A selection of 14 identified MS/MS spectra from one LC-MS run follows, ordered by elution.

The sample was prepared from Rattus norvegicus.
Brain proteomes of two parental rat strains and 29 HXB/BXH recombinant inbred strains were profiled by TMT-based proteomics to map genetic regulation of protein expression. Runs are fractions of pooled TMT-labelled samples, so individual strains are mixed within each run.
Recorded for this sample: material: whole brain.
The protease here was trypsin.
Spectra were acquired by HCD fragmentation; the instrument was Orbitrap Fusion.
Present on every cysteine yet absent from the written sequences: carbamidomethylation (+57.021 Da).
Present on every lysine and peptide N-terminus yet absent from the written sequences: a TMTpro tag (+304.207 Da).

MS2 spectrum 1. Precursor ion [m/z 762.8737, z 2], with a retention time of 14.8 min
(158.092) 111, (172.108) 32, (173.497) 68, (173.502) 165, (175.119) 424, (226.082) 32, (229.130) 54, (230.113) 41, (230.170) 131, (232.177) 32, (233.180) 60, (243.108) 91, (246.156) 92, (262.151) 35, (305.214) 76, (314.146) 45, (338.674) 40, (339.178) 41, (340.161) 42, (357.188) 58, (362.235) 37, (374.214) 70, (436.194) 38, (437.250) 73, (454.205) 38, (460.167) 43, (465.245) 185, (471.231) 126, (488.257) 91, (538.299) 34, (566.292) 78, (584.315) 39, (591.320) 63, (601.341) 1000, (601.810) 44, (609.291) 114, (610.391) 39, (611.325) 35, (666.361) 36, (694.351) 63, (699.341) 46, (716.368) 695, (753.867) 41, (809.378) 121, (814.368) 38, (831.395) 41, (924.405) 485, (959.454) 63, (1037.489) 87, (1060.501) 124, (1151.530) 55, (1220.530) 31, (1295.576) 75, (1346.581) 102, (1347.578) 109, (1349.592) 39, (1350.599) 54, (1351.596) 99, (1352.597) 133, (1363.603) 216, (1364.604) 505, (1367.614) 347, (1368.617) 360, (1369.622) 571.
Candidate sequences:
  CTQDDINQAR (confident, 99%)
PTMs: only the fixed ones
Precursor mass error: +0.4 ppm
Share of listed intensity explained: 55%
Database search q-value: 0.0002
Protein's organism: Rattus norvegicus
Residues the ladder does not order: none
Labelled peaks:
175.119 y1+
246.156 y2+
374.214 y3+
488.257 y4+
601.341 y5+
716.368 y6+
831.395 y7+
959.454 y8+
1060.501 y9+
465.245 b1+
566.292 b2+
694.351 b3+
809.378 b4+
924.405 b5+
1037.489 b6+
1151.530 b7+
158.092 y1-NH3+
229.130 y2-NH3+
357.188 y3-NH3+
471.231 y4-NH3+
584.315 y5-NH3+
699.341 y6-NH3+
814.368 y7-NH3+
437.250 a1+
538.299 a2+
666.361 a3+
753.867 p-H2O++
230.113 internal TQ
243.108 internal NQ
314.146 internal NQA
460.167 internal TQDD
305.214 whole tag

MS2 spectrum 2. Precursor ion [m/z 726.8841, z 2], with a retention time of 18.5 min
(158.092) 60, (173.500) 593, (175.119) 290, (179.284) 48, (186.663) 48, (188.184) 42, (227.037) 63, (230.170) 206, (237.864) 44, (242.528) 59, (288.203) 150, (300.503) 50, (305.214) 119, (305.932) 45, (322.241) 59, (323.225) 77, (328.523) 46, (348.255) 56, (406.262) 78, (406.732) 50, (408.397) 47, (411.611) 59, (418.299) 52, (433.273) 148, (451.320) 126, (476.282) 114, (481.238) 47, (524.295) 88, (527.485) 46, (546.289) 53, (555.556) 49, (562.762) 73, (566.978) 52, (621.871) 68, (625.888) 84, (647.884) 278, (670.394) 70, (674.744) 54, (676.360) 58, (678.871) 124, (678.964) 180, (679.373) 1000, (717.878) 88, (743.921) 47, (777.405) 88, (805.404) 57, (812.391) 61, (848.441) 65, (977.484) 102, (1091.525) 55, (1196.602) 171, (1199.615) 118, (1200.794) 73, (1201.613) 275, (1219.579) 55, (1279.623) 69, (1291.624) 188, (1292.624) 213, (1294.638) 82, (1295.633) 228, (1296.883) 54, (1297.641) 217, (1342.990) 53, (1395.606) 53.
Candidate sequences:
  GASQEAEITSR (confident, 99%)
PTMs: only the fixed ones
Precursor mass error: -0.3 ppm
Share of listed intensity explained: 17%
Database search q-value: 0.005
Protein's organism: Rattus norvegicus
Residues the ladder does not order: S3-Q4, I8-S10
Labelled peaks:
175.119 y1+
476.282 y4+
676.360 y6+
805.404 y7+
1091.525 y10+
433.273 b2+
777.405 b5+
848.441 b6+
977.484 b7+
158.092 y1-NH3+
717.878 p-H2O++
305.214 whole tag

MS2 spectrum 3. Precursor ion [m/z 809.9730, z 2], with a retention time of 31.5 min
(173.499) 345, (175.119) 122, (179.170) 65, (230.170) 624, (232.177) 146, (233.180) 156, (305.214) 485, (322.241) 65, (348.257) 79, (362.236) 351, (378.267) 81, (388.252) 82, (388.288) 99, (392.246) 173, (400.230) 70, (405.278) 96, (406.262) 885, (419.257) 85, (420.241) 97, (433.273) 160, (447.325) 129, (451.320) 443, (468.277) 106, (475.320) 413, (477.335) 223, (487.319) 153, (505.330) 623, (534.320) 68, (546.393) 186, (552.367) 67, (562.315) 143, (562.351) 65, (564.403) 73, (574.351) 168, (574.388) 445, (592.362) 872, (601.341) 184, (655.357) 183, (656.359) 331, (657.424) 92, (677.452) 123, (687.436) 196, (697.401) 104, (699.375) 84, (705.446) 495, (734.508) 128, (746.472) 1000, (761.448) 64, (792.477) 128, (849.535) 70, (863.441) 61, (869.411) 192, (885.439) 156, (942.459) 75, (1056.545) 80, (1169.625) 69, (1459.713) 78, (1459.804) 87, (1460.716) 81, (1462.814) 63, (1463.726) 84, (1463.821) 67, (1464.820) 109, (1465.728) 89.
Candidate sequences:
  QEHADGLLK (fairly confident, 90%)
PTMs: only the fixed ones
Precursor mass error: -1.3 ppm
Share of listed intensity explained: 17%
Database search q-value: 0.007
Protein's organism: Rattus norvegicus
Residues the ladder does not order: none
Labelled peaks:
451.320 y1+
564.403 y2+
734.508 y4+
849.535 y5+
433.273 b1+
562.315 b2+
699.375 b3+
885.439 b5+
942.459 b6+
546.393 y2-H2O+
405.278 a1+
534.320 a2+
305.214 whole tag

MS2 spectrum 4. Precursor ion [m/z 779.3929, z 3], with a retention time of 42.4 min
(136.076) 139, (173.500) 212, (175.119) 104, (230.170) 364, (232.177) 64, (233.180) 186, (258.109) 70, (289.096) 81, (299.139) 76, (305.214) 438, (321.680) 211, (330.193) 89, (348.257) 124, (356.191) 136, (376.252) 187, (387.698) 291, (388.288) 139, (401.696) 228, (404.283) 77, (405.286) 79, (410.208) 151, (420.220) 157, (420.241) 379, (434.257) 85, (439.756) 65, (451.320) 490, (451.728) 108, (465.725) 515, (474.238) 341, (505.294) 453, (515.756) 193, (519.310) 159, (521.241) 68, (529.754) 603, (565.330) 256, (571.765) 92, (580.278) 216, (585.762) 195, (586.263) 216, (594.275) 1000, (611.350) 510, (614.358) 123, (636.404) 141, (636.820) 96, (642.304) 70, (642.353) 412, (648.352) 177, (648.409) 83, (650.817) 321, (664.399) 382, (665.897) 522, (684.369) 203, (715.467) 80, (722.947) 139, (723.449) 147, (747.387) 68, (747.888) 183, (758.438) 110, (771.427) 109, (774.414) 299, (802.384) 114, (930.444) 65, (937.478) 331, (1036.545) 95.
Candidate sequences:
  AEHCQQELVYYCK (confident, 99%)
PTMs: only the fixed ones
Precursor mass error: -0.7 ppm
Share of listed intensity explained: 53%
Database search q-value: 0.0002
Protein's organism: Rattus norvegicus
Residues the ladder does not order: none
Labelled peaks:
451.320 y1+
611.350 y2+
774.414 y3+
937.478 y4+
1036.545 y5+
376.252 b1+
505.294 b2+
642.353 b3+
321.680 b3++
802.384 b4+
401.696 b4++
930.444 b5+
465.725 b5++
529.754 b6++
594.275 b7++
650.817 b8++
521.241 b6-NH3++
585.762 b7-NH3++
642.304 b8-NH3++
348.257 a1+
614.358 a3+
258.109 internal QE
289.096 internal CQ
136.076 Y immonium
305.214 whole tag
586.263 b7-NH3++ isotope

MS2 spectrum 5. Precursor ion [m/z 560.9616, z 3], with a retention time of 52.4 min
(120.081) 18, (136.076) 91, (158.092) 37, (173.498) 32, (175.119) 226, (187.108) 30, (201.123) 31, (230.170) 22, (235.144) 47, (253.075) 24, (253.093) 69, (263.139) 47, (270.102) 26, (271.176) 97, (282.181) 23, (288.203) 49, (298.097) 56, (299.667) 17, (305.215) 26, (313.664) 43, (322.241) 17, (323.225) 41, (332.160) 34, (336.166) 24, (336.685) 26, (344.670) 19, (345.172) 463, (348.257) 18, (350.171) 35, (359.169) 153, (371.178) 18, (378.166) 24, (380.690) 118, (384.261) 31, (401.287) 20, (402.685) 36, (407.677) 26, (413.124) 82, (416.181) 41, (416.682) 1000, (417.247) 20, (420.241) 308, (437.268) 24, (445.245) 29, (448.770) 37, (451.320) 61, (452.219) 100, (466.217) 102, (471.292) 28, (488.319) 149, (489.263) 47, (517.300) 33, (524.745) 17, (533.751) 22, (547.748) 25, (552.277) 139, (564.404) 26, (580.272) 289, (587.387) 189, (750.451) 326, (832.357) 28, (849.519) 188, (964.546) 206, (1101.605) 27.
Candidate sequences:
  DCHDVYVSLIR (confident, 99%)
PTMs: only the fixed ones
Precursor mass error: +0.2 ppm
Share of listed intensity explained: 75%
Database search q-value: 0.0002
Protein's organism: Rattus norvegicus
Residues the ladder does not order: none
Labelled peaks:
175.119 y1+
288.203 y2+
401.287 y3+
488.319 y4+
587.387 y5+
750.451 y6+
849.519 y7+
964.546 y8+
1101.605 y9+
420.241 b1+
580.272 b2+
359.169 b3++
832.357 b4+
416.682 b4++
466.217 b5++
547.748 b6++
158.092 y1-NH3+
271.176 y2-NH3+
384.261 y3-NH3+
471.292 y4-NH3+
407.677 b4-H2O++
552.277 a2+
187.108 internal VS
201.123 internal SL
235.144 internal VY-CO
253.093 internal HD
263.139 internal VY
270.102 internal CH-CO
298.097 internal CH
332.160 internal YVS-H2O
350.171 internal YVS
378.166 internal DVY
413.124 internal CHD
136.076 Y immonium
305.215 whole tag

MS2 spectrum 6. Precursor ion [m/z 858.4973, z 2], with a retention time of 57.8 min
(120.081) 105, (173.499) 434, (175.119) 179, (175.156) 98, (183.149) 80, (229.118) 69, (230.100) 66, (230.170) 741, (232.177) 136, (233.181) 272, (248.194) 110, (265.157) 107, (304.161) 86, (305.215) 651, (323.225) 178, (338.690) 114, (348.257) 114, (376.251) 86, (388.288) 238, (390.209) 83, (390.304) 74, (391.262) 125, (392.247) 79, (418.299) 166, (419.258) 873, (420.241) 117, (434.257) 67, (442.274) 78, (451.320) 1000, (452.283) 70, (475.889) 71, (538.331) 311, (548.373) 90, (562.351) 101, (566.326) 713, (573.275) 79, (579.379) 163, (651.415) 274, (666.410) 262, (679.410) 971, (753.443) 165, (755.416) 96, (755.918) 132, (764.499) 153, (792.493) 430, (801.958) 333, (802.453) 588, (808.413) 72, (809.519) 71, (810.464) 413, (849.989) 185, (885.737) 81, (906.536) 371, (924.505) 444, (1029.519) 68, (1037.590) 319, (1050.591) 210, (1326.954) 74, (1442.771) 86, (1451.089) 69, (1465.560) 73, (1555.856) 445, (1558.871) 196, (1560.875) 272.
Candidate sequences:
  NFLLNGSSQK (confident, 99%)
PTMs: only the fixed ones
Precursor mass error: -3.7 ppm
Share of listed intensity explained: 55%
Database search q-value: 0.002
Protein's organism: Rattus norvegicus
Residues the ladder does not order: none
Labelled peaks:
451.320 y1+
579.379 y2+
666.410 y3+
753.443 y4+
810.464 y5+
924.505 y6+
1037.590 y7+
419.258 b1+
566.326 b2+
679.410 b3+
792.493 b4+
906.536 b5+
1050.591 b7+
562.351 y2-NH3+
391.262 a1+
538.331 a2+
651.415 a3+
764.499 a4+
849.989 p-NH3++
120.081 F immonium
305.215 whole tag

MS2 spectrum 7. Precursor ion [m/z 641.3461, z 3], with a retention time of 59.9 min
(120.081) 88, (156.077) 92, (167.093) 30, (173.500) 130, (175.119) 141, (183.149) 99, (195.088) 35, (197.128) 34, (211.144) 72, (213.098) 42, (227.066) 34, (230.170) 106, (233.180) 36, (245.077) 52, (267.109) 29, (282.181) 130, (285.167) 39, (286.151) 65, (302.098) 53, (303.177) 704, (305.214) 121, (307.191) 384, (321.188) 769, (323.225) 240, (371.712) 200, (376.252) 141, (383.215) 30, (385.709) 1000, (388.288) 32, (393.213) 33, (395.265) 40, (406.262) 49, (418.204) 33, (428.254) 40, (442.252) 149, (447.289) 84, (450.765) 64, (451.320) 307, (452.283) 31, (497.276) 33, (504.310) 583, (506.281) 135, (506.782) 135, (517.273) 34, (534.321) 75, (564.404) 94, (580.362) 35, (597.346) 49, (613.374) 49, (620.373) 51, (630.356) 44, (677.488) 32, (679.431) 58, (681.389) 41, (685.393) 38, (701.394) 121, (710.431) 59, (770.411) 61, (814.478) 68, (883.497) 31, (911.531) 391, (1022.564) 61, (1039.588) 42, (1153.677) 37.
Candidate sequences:
  TQFEDSTVLTIAHR (fairly confident, 90%)
PTMs: only the fixed ones
Precursor mass error: -3.4 ppm
Share of listed intensity explained: 8%
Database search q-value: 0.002
Residues the ladder does not order: E4-V8, T10-I11, A12-H13
Labelled peaks:
175.119 y1+
383.215 y3+
597.346 y5+
710.431 y6+
406.262 b1+
534.321 b2+
681.389 b3+
120.081 F immonium
305.214 whole tag

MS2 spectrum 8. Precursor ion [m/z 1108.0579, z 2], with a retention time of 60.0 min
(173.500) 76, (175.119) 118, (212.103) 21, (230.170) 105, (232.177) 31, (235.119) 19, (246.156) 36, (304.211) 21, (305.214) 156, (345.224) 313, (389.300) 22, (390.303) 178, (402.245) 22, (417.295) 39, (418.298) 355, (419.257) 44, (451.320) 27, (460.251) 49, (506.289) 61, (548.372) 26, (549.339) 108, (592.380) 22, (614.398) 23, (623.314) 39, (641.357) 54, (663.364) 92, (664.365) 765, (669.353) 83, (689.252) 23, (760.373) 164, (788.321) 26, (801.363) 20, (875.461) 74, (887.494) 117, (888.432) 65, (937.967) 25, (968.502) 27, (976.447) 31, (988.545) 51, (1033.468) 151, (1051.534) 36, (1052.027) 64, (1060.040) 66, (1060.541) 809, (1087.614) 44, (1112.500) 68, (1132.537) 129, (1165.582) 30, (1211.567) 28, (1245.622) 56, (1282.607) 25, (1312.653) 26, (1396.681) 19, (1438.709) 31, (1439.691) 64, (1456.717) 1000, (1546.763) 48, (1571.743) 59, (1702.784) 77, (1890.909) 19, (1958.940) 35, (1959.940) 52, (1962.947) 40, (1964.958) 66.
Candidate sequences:
  NSYPHFYDGSEIVVAGR (fairly confident, 90%)
PTMs: only the fixed ones
Precursor mass error: -0.8 ppm
Share of listed intensity explained: 12%
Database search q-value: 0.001
Protein's organism: Rattus norvegicus
Residues the ladder does not order: P4-H5, Y7-D8, G9-E11, I12-V13, V14-G16
Labelled peaks:
175.119 y1+
402.245 y4+
614.398 y6+
887.494 y9+
1165.582 y11+
1312.653 y12+
1546.763 y14+
419.257 b1+
506.289 b2+
669.353 b3+
801.363 b11++
641.357 a3+
305.214 whole tag

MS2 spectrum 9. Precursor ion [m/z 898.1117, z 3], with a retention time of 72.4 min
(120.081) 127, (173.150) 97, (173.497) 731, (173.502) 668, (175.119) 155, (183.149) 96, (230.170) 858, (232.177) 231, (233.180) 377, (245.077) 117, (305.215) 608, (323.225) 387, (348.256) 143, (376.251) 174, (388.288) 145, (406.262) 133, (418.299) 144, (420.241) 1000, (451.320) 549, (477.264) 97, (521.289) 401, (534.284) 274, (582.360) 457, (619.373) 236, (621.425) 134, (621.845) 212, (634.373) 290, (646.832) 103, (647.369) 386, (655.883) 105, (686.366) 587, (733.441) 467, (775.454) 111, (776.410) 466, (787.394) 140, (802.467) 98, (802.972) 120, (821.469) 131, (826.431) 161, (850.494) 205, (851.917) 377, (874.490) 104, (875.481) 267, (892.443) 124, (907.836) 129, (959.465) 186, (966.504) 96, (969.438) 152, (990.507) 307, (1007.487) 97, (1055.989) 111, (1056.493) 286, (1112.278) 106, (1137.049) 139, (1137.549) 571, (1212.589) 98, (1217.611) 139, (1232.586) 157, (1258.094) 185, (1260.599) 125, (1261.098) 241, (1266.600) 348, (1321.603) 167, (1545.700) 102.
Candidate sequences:
  DGGIEVDESDEFIREDMK (confident, 99%)
PTMs: only the fixed ones
Precursor mass error: -2.3 ppm
Share of listed intensity explained: 41%
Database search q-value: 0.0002
Protein's organism: Rattus norvegicus
Residues the ladder does not order: S9-D10, F12-R14, E15-D16
Labelled peaks:
451.320 y1+
582.360 y2+
826.431 y4+
621.845 y7++
686.366 y8++
787.394 y10++
851.917 y11++
1137.049 y17++
420.241 b1+
477.264 b2+
534.284 b3+
647.369 b4+
776.410 b5+
875.481 b6+
990.507 b7+
1321.603 b10+
1055.989 b16++
619.373 a4+
892.443 p-NH3+++
120.081 F immonium
305.215 whole tag

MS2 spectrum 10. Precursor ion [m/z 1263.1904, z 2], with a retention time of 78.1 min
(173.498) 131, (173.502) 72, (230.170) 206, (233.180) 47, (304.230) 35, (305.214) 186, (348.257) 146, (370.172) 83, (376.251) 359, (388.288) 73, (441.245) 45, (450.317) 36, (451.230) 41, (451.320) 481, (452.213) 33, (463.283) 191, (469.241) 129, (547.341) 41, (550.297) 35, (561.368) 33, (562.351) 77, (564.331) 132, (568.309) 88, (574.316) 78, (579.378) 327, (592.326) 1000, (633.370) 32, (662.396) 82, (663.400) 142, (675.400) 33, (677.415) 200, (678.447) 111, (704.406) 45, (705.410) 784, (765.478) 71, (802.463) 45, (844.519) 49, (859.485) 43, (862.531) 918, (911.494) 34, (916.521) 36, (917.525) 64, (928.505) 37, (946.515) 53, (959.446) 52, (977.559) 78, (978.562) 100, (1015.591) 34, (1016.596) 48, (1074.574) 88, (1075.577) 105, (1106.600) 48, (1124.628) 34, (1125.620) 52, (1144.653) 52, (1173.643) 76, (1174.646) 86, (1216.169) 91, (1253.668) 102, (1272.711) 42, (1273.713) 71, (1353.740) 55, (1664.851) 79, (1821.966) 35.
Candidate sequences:
  ASELPGSQVVFEDPSVQK (confident, 99%)
PTMs: only the fixed ones
Precursor mass error: -0.3 ppm
Share of listed intensity explained: 76%
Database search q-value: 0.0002
Protein's organism: Rattus norvegicus
Residues the ladder does not order: none
Labelled peaks:
451.320 y1+
579.378 y2+
678.447 y3+
765.478 y4+
862.531 y5+
977.559 y6+
1106.600 y7+
1253.668 y8+
1075.577 y17++
376.251 b1+
463.283 b2+
592.326 b3+
705.410 b4+
802.463 b5+
859.485 b6+
946.515 b7+
1074.574 b8+
1173.643 b9+
1272.711 b10+
561.368 y2-H2O+
562.351 y2-NH3+
844.519 y5-H2O+
574.316 b3-H2O+
928.505 b7-H2O+
348.257 a1+
564.331 a3+
677.415 a4+
370.172 internal PGSQ
469.241 internal PGSQV
568.309 internal PGSQVV
305.214 whole tag
1174.646 b9+ isotope

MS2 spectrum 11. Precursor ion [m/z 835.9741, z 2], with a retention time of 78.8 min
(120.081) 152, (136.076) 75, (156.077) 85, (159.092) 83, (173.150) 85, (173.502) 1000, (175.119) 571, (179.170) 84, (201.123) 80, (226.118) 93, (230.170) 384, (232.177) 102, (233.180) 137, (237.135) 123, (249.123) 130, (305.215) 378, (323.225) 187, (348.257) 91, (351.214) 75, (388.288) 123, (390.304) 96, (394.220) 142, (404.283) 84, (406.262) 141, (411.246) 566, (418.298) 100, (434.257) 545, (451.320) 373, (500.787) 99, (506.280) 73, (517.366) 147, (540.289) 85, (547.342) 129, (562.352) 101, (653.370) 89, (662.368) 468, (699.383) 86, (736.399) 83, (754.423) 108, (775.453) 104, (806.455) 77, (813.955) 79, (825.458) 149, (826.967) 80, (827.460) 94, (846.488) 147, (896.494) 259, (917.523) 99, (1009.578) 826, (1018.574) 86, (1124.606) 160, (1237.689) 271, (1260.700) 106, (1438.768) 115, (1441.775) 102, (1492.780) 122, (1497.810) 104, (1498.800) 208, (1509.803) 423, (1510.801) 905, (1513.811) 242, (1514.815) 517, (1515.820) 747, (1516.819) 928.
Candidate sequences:
  EIDIAATLEHVR (confident, 99%)
PTMs: only the fixed ones
Precursor mass error: +0.8 ppm
Share of listed intensity explained: 39%
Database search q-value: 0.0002
Protein's organism: Rattus norvegicus
Residues the ladder does not order: none
Labelled peaks:
175.119 y1+
411.246 y3+
540.289 y4+
653.370 y5+
754.423 y6+
825.458 y7+
896.494 y8+
1009.578 y9+
1124.606 y10+
1237.689 y11+
434.257 b1+
547.342 b2+
662.368 b3+
775.453 b4+
846.488 b5+
917.523 b6+
1018.574 b7+
1260.700 b9+
699.383 b10++
394.220 y3-NH3+
406.262 a1+
826.967 p-H2O++
827.460 p-NH3++
305.215 whole tag

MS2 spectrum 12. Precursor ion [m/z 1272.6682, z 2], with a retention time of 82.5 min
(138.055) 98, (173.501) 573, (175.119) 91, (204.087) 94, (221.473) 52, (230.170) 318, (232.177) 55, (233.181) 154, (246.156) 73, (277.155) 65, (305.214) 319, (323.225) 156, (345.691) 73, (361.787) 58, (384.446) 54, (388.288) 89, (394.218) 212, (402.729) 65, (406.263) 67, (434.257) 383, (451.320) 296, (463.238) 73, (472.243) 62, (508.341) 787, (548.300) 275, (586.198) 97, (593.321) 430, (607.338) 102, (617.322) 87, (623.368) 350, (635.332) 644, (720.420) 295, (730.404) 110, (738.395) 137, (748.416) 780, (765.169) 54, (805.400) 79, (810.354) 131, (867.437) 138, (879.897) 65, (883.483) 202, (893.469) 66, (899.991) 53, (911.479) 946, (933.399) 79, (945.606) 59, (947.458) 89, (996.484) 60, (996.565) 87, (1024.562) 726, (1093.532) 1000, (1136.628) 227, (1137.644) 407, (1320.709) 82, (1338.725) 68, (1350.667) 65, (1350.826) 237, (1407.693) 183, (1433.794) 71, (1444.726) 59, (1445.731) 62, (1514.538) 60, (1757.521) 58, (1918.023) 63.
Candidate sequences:
  ENSIYLIGGSIPEEDDGK (confident, 99%)
PTMs: only the fixed ones
Precursor mass error: -1.3 ppm
Share of listed intensity explained: 68%
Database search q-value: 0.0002
Protein's organism: Rattus norvegicus
Residues the ladder does not order: G9-S10
Labelled peaks:
451.320 y1+
508.341 y2+
623.368 y3+
738.395 y4+
867.437 y5+
996.484 y6+
1093.532 y7+
1350.667 y10+
1407.693 y11+
434.257 b1+
548.300 b2+
635.332 b3+
748.416 b4+
911.479 b5+
1024.562 b6+
1137.644 b7+
1338.725 b10+
617.322 b3-H2O+
730.404 b4-H2O+
893.469 b5-H2O+
1320.709 b10-H2O+
1433.794 b11-H2O+
406.263 a1+
607.338 a3+
720.420 a4+
883.483 a5+
996.565 a6+
277.155 internal IY
586.198 internal PEEDD
305.214 whole tag

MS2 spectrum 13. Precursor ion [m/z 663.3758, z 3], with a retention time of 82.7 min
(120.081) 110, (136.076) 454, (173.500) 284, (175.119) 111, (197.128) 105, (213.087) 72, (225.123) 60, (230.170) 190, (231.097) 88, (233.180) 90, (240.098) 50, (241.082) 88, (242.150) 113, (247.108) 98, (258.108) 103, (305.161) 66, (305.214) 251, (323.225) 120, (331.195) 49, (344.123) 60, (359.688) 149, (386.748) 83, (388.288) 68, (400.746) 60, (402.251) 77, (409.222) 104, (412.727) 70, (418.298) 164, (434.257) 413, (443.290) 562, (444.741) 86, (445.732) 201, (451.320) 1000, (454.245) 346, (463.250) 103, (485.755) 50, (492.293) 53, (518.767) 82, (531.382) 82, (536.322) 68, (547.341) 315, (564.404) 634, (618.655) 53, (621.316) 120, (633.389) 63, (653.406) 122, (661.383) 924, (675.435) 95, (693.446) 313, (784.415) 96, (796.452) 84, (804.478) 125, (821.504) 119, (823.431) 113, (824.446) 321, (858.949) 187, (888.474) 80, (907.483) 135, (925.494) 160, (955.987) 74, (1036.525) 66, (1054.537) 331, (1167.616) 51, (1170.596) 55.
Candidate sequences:
  ELNYTELQELK (confident, 99%)
PTMs: only the fixed ones
Precursor mass error: -3.4 ppm
Share of listed intensity explained: 58%
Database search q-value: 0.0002
Protein's organism: Rattus norvegicus
Residues the ladder does not order: none
Labelled peaks:
451.320 y1+
564.404 y2+
693.446 y3+
821.504 y4+
434.257 b1+
547.341 b2+
661.383 b3+
824.446 b4+
925.494 b5+
1054.537 b6+
1167.616 b7+
675.435 y3-H2O+
804.478 y4-NH3+
402.251 y4-H2O++
907.483 b5-H2O+
1036.525 b6-H2O+
633.389 a3+
796.452 a4+
213.087 internal TE-H2O
231.097 internal TE
240.098 internal QE-H2O
242.150 internal LQ
258.108 internal QE
136.076 Y immonium
305.214 whole tag

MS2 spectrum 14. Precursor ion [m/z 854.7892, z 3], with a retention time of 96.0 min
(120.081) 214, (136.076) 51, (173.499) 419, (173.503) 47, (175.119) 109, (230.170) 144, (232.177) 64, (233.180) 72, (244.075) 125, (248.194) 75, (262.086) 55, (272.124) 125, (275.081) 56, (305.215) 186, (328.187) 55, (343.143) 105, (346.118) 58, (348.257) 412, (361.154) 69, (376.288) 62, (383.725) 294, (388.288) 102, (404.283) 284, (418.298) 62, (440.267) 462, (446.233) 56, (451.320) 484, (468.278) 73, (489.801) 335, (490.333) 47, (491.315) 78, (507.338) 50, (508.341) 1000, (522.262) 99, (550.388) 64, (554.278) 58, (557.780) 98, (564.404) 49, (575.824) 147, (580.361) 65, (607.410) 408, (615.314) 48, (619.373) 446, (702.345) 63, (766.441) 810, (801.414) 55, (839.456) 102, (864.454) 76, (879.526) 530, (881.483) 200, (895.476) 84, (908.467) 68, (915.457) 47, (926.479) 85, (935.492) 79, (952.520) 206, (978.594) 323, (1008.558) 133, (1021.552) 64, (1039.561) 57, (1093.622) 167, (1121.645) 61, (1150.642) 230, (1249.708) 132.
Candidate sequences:
  YM[Oxidation]SVNQAAQQLLEIVQNHR (fairly confident, 90%)
PTMs: oxidation on M2
Precursor mass error: +4.4 ppm
Share of listed intensity explained: 10%
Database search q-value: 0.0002
Protein's organism: Rattus norvegicus
Residues the ladder does not order: Q6-Q9, E13-V15, Q16-H18
Labelled peaks:
175.119 y1+
554.278 y4+
895.476 y7+
1008.558 y8+
1121.645 y9+
1249.708 y10+
468.278 b1+
615.314 b2+
702.345 b3+
801.414 b4+
915.457 b5+
136.076 Y immonium
305.215 whole tag
Probably mixed in: VSQFLVDGVCTVANCVGK (3+, m/z 854.46): y1+ 451.320, b2+ 491.315, y2+ 508.341, y3+ 607.410, b3+ 619.373, b4+ 766.441, b5+ 879.526, y5+ 881.483, y6+ 952.520, b6+ 978.594, b7+ 1093.622, b8+ 1150.642